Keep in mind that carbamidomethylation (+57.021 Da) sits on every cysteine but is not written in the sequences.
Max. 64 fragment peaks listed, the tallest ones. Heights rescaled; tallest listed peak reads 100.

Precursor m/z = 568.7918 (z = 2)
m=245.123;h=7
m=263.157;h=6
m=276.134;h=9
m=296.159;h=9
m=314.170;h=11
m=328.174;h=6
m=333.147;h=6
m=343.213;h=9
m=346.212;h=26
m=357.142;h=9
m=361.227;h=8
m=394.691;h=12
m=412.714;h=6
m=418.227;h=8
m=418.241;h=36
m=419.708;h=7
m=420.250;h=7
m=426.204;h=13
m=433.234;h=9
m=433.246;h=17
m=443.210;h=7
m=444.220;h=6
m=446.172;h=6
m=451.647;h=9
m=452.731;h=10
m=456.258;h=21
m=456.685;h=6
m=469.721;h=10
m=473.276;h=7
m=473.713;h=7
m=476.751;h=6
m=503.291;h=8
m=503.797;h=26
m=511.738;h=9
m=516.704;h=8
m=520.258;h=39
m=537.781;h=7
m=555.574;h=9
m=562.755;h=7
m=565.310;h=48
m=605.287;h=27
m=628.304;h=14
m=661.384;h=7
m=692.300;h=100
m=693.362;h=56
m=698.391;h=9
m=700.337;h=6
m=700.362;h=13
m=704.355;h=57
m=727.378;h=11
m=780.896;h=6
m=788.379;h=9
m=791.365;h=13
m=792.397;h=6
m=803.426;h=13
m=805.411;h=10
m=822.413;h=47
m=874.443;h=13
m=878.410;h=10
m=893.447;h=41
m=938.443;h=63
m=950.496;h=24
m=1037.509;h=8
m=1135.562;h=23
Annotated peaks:
346.21: b3
456.26: y4-CH4SO
469.72: y8^2
520.26: y4
628.30: y6-CH4SO
692.30: y6
791.37: y7
874.44: y8-CH4SO
938.44: y8
1037.51: y9
Leading candidate: VVFVGDPM[Oxidation]TR (0.90)
Modifications: oxidation on M8
Chemical formula: C50H81N13O15S
Monoisotopic mass: 1135.5696 Da
Error: -0.5 ppm
Explained intensity: 29%
Bond coverage: 5 of 9
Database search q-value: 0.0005
Observed mass: 1135.569 Da
Probably co-isolated: SVFVVGDGASAK/2 at m/z 568.80, with b4 433.25, y7 605.29, b7 704.36, y9 803.43, y10 950.50

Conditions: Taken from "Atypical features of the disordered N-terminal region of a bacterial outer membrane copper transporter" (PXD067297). Taxon: Caulobacter vibrioides NA1000. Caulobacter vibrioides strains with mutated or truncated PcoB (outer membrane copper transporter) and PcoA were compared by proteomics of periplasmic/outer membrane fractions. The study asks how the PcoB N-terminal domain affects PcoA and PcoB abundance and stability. The sample: strain: NA1000; medium: PYE. Protein cleavage by trypsin. The instrument used was timsTOF Pro.